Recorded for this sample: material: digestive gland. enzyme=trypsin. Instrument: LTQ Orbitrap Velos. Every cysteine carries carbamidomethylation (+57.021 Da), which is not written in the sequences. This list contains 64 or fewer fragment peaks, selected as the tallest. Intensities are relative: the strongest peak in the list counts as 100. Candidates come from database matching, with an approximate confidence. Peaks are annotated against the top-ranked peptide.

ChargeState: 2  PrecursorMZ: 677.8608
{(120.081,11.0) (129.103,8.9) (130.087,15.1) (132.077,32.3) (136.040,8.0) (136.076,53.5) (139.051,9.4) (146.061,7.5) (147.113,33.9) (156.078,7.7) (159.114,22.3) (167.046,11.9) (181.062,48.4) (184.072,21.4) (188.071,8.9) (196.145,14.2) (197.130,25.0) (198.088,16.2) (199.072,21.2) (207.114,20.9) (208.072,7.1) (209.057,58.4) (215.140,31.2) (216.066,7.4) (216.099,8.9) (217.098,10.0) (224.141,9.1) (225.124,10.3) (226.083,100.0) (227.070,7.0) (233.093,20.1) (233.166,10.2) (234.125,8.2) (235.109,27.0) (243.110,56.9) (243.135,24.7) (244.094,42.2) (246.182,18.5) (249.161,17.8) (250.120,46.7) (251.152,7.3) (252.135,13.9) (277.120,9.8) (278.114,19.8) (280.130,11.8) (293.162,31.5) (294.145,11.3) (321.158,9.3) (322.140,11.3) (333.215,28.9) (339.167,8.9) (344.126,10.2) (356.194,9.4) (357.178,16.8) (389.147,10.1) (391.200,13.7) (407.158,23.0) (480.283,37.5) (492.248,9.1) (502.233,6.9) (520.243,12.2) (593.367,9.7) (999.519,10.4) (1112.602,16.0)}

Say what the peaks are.
mz,ion
147.113,y1
246.182,y2
333.215,y3
480.283,y4
593.367,y5
999.519,y8
1112.602,y9
243.110,b2
356.194,b3
129.103,y1-H2O
130.087,y1-NH3
226.083,b2-NH3
339.167,b3-NH3
357.178,int. LEN
389.147,int. ENY-H2O
391.200,int. NYI
407.158,int. ENY
520.243,int. LENY
120.081,F immonium
136.076,Y immonium

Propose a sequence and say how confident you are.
{"NQLENYIFSVK": "firm, 99%"}

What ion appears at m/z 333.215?
The annotation at m/z 333.215 is y3, which stands for the last 3 residues (SVK), charge 1+.

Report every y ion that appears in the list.
y1, y2, y3, y4, y5, y8 and y9.

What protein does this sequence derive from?
Heat shock protein 70 (hsp70, Q4W8C7), residues 594 to 604 (not unique: other genes encoding it, 6).

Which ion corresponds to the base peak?
Peak at m/z 226.083, assigned b2-NH3: the first 2 residues (NQ), charge 1+ after loss of ammonia.